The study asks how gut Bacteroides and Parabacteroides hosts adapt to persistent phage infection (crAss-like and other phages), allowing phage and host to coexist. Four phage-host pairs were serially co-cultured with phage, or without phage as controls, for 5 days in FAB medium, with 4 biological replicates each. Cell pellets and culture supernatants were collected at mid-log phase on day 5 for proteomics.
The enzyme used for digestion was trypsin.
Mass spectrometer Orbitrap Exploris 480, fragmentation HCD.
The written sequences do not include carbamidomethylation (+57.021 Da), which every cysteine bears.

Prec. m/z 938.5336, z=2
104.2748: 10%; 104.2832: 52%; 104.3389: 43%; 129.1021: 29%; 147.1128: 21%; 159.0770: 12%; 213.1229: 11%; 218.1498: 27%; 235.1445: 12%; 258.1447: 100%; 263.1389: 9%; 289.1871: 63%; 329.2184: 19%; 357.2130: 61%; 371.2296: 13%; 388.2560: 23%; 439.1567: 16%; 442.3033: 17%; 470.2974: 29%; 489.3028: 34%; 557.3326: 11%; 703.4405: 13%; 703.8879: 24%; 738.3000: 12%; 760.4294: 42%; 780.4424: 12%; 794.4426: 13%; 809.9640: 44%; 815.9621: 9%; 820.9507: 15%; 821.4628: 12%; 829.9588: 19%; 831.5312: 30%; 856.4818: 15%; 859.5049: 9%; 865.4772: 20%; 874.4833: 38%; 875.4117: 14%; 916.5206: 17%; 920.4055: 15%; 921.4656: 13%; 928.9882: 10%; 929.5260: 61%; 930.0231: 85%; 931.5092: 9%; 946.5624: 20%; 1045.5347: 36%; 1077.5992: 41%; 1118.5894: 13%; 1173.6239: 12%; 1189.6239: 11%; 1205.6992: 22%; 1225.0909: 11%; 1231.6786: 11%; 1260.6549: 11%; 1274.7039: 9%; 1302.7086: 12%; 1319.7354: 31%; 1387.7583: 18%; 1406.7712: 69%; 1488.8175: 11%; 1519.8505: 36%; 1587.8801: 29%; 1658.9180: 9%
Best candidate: TGVVLSNKMDKTITVAAK
Est. probability: 0.99
Molecular formula: C81H146N22O26S
Precursor mass error: +1.4 ppm
Matched intensity: 76%
Backbone bonds with an ion: 15 of 17
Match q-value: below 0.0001
Protein match: Small ribosomal subunit protein uS17 (rpsQ, A0A3E4NMX8)
Species: Bacteroides xylanisolvens
Observed mass: 1875.053 Da
Peak labels:
147.1128  y1
218.1498  y2
289.1871  y3
388.2560  y4
489.3028  y5
703.4405  y7
831.5312  y8
946.5624  y9
1077.5992  y10
1205.6992  y11
1319.7354  y12
1406.7712  y13
703.8879  y13²⁺
1519.8505  y14
760.4294  y14²⁺
809.9640  y15²⁺
859.5049  y16²⁺
159.0770  b2
258.1447  b3
357.2130  b4
470.2974  b5
557.3326  b6
1045.5347  b10
1173.6239  b11
1387.7583  b13
1488.8175  b14
1587.8801  b15
794.4426  b15²⁺
1658.9180  b16
829.9588  b16²⁺
865.4772  b17²⁺
129.1021  y1-H2O
371.2296  y4-NH3
1302.7086  y12-NH3
820.9507  b16-H2O²⁺
856.4818  b17-H2O²⁺
329.2184  a4
442.3033  a5
929.5260  parent-H2O²⁺
930.0231  parent-NH3²⁺